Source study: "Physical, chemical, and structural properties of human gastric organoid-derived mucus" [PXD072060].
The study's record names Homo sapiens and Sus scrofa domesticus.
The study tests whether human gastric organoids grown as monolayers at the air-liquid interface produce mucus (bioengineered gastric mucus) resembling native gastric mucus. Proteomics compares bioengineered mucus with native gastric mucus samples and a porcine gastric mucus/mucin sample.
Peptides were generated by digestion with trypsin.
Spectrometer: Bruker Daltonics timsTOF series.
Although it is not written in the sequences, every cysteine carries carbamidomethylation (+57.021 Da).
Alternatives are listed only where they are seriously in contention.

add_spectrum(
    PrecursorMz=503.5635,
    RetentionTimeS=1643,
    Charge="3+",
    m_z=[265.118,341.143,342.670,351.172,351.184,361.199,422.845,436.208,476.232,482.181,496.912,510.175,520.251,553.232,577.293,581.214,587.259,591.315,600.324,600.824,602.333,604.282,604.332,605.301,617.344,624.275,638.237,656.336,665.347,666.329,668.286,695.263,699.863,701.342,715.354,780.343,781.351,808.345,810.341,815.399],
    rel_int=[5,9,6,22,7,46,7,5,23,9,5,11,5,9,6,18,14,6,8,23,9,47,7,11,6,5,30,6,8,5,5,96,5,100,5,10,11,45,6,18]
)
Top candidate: [Gln->pyro-Glu]-QCTHAGGLPQDWR
Posterior probability: 0.99
Alternatives: none found
Molecular formula: C64H93N21O20S | Calculated mass: 1507.6626 Da | Error: +4.0 ppm | Share of listed intensity explained: 69% | Bonds covered: 8 of 12 | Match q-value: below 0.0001 | Protein: Mucin-5AC (MUC5AC, P98088) | Protein's organism: Homo sapiens | Neutral mass: 1507.669 Da | Order not fixed by the main ion series: Q1-H4, W12-R13
Fragment annotation: {"361.199": "y2+", "476.232": "y3+", "604.282": "y4+", "701.342": "y5+", "351.172": "y5++", "510.175": "b4+", "581.214": "b5+", "638.237": "b6+", "695.263": "b7+", "808.345": "b8+", "587.259": "y4-NH3+", "482.181": "a4+", "780.343": "a8+"}